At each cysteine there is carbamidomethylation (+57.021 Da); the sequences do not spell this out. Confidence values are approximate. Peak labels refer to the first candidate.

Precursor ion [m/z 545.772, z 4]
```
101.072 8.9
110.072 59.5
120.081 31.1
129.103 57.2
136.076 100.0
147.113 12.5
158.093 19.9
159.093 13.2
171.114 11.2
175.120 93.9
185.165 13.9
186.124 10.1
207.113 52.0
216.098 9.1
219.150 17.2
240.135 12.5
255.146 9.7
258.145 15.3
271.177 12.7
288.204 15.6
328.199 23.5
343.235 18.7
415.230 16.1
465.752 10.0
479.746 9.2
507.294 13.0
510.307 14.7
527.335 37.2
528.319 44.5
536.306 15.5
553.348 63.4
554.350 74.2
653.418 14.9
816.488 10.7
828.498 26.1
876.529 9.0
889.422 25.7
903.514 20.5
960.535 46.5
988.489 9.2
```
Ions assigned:
ion	m/z
y1 +K	147.11
y8	889.42
y9 +V	988.49
y1-H2O	129.10
a2	207.11
Imm-Q	101.07
Imm-H	110.07
Imm-Y	136.08
Potential peptides:
1. AYGTLNHLNAHVTMQSHGTK (weak, 60%)
2. other (weak, 40%)

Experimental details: Sample organism: Neurospora crassa. Sample details: strain: FGSC 2489; genotype: wild type; medium: Vogel's salts, pre-grown on 2% sucrose; treatment: D-xylose; dose: 2 mM; time: 2 minute. Enzymatic digestion was performed using trypsin. Run on Q Exactive.